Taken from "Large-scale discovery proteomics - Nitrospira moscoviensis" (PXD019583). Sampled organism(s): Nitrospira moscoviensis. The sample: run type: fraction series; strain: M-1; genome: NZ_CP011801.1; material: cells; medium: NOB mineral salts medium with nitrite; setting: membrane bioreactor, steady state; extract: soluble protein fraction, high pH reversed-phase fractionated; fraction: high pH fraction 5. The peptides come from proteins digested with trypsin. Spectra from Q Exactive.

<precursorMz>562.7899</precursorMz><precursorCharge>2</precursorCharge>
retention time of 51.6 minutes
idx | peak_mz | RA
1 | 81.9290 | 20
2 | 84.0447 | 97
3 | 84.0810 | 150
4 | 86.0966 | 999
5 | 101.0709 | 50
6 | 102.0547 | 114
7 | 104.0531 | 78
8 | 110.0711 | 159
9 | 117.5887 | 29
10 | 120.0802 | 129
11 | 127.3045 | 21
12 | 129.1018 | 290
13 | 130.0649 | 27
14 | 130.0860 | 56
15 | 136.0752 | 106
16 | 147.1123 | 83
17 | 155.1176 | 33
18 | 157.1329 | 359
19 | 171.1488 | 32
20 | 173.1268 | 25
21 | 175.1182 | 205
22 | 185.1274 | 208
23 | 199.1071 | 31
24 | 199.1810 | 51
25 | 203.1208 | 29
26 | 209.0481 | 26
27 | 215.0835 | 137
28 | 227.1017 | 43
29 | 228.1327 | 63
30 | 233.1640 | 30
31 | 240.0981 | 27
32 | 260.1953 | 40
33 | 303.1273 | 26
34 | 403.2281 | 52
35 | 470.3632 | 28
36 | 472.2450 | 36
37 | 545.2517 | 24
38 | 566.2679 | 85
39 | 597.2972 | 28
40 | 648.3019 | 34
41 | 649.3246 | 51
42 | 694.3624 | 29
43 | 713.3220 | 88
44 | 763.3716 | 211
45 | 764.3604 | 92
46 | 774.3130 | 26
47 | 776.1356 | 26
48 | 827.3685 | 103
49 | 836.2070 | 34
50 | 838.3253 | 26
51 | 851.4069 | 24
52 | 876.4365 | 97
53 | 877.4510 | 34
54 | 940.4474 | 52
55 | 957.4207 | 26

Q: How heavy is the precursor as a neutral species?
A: Result 1123.565 Da; calc: (m/z − 1.00728) × 2.

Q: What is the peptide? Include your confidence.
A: ALINYM[Oxidation]LDR
Posterior probability: 99%

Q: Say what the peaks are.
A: 175.1182 = y1 | 403.2281 = y3 | 713.3220 = y5 | 827.3685 = y6 | 940.4474 = y7 | 185.1274 = b2 | 649.3246 = y5-CH4SO | 763.3716 = y6-CH4SO | 157.1329 = a2 | 228.1327 = internal-IN | 86.0966 = Imm-L/I | 104.0531 = Imm-M | 136.0752 = Imm-Y